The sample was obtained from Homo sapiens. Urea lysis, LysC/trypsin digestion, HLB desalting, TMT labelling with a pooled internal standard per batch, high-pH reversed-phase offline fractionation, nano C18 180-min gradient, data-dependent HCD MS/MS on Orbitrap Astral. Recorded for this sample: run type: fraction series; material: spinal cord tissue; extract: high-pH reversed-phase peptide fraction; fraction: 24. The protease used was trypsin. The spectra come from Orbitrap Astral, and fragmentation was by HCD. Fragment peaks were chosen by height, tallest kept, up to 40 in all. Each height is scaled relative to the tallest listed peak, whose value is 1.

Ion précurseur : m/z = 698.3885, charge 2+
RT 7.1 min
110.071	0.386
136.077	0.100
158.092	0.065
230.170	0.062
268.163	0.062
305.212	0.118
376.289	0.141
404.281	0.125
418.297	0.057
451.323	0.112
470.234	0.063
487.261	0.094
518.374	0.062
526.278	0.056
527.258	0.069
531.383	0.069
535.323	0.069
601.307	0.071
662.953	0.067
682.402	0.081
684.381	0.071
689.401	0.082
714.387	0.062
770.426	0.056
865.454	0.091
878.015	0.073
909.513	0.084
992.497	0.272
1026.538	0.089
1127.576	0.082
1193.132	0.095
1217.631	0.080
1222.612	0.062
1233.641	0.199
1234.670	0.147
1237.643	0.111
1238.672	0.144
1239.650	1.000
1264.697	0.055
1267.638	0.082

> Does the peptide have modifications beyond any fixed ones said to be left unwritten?
Yes, it bears a TMTpro tag on the N-terminus.

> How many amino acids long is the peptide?
10 residues long.

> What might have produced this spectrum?
[TMTpro]-VMFIGGPNTR, probability 0.99

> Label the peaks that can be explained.
158.09 is y1-NH3, 305.21 is whole tag, 376.29 is a1, 404.28 is b1, 470.23 is y4-NH3, 487.26 is y4, 526.28 is y5-H2O, 527.26 is y5-NH3, 535.32 is b2, 601.31 is y6, 714.39 is y7, 909.51 is b6, 992.50 is y9

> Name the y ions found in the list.
y4, y6, y7 and y9.